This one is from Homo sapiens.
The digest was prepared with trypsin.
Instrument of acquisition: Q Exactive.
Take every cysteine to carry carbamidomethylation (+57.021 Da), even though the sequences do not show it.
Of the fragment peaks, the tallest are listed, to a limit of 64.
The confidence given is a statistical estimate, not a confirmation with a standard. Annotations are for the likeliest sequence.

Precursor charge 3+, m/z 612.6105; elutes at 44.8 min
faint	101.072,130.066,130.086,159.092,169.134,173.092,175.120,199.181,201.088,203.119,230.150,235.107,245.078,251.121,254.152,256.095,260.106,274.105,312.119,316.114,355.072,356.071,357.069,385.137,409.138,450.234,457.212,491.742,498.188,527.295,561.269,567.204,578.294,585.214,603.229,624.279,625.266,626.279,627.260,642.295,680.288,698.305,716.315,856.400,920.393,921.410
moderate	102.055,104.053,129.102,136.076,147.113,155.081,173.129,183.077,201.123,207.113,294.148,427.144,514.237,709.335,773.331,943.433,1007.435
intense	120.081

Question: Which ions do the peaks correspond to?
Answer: 101.072 Q immonium, 102.055 a1, 104.053 M immonium, 120.081 F immonium, 129.102 y1-H2O, 130.086 y1-NH3, 136.076 Y immonium, 147.113 y1, 173.092 a2, 173.129 int. SL-CO, 183.077 b2-H2O, 201.088 b2, 201.123 int. SL, 207.113 int. SF-CO, 230.150 y2-CH4SO, 235.107 int. SF, 245.078 int. ED, 256.095 int. DAS-H2O, 260.106 int. MQ, 274.105 int. DAS, 294.148 y2, 312.119 b3-H2O, 316.114 int. AED, 427.144 b4-H2O, 450.234 y4-CH4SO, 457.212 y3, 498.188 b5-H2O, 514.237 y4, 578.294 y5-CH4SO, 585.214 b6-H2O, 603.229 b6, 625.266 y5-NH3, 642.295 y5, 698.305 b7-H2O, 709.335 y6-CH4SO, 716.315 b7, 773.331 y6, 856.400 y7-CH4SO, 920.393 y7, 943.433 y8-CH4SO, 1007.435 y8

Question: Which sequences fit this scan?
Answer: {"EAEDASLLSFMQGYM(ox)K": "99%"}

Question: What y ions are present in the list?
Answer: y1, y2, y3, y4, y5, y6, y7 and y8.

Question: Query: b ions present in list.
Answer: b2, b6 and b7.

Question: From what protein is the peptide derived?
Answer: Apolipoprotein C-III (APOC3, P02656), residues 22 to 37.

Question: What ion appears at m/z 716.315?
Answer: m/z 716.315 is assigned as b7, that is, the first 7 residues (EAEDASL), charge 1+.